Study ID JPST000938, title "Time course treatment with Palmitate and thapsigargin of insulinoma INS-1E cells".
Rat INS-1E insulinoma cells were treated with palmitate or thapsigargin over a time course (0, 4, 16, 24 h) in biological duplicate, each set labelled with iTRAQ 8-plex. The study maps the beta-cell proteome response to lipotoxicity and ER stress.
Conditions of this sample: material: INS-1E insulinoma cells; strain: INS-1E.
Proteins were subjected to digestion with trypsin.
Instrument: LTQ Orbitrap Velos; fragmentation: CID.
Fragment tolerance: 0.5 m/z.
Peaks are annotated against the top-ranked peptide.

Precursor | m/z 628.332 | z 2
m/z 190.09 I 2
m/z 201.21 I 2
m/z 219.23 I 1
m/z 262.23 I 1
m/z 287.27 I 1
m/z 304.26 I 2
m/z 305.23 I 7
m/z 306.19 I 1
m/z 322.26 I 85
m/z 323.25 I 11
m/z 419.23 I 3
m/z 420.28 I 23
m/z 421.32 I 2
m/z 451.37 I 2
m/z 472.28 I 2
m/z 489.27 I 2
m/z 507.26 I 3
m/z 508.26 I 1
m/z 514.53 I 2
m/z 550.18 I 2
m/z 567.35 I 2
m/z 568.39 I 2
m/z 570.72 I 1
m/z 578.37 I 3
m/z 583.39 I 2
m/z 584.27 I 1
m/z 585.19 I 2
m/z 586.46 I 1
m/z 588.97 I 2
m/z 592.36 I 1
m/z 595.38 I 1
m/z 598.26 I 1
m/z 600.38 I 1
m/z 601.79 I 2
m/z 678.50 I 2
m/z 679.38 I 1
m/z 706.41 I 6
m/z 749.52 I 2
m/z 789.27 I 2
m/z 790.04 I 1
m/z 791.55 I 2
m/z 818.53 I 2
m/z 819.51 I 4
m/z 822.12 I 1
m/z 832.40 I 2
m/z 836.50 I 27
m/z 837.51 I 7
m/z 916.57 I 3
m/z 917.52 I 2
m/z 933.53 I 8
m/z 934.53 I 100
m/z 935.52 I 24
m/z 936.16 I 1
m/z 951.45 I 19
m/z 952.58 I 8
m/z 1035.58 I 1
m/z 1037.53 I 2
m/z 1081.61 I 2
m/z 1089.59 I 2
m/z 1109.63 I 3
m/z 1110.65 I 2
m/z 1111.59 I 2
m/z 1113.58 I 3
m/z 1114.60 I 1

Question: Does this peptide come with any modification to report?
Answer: Yes, this peptide has an iTRAQ 8-plex tag on the N-terminus.

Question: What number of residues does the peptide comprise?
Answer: The peptide has 8 residues.

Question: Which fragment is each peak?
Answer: 322.26 -> y2 +FR | 749.52 -> y6 | 836.50 -> y7 +S | 420.28 -> b1 +(+304.21)-D | 507.26 -> b2 +S | 578.37 -> b3 +A | 706.41 -> b4 +Q | 819.51 -> b5 +L | 934.53 -> b6 +D | 305.23 -> y2-NH3 | 419.23 -> y3-H2O | 916.57 -> b6-H2O | 791.55 -> a5 | 421.32 -> b1 M+1 | 508.26 -> b2 M+1 | 837.51 -> y7 M+1 | 935.52 -> b6 M+1

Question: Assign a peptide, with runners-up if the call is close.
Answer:
1. (+304.21)-DSAQLDFR	99%